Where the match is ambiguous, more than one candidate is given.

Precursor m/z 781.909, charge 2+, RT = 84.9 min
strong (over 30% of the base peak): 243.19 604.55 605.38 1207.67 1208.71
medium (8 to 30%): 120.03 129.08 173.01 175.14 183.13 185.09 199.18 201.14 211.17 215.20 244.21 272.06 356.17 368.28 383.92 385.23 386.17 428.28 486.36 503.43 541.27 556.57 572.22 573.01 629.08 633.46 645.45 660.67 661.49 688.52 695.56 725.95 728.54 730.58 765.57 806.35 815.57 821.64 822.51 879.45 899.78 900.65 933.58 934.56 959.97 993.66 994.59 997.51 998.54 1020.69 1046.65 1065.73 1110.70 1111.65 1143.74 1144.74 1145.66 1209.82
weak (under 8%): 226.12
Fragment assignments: 175.14 y1, 385.23 y3, 486.36 y4, 633.46 y5, 997.51 y8, 1110.70 y9, 1207.67 y10, 604.55 y10(2+), 243.19 b2, 356.17 b3, 368.28 y3-17, 226.12 b2-17, 215.20 a2, 120.03 imm. F, 998.54 y8 iso1, 1208.71 y10 iso1
Putative peptide: IELPLGC[Carbamidomethyl]M[Oxidation]FTPLR
Reliability: almost certain
Theoretical neutral mass: 1561.7997 Da | Matched intensity: 42% | Backbone bonds with an ion: 8 of 12 | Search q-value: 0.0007 | Measured neutral mass: 1561.803 Da | Residues the ladder does not order: I1-E2, G6-M8, P11-L12

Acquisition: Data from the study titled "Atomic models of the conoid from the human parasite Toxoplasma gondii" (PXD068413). organism=Toxoplasma gondii. Enzyme: trypsin. Note that the instrument was Orbitrap Eclipse. Expect fragment mass errors of up to 0.5 m/z.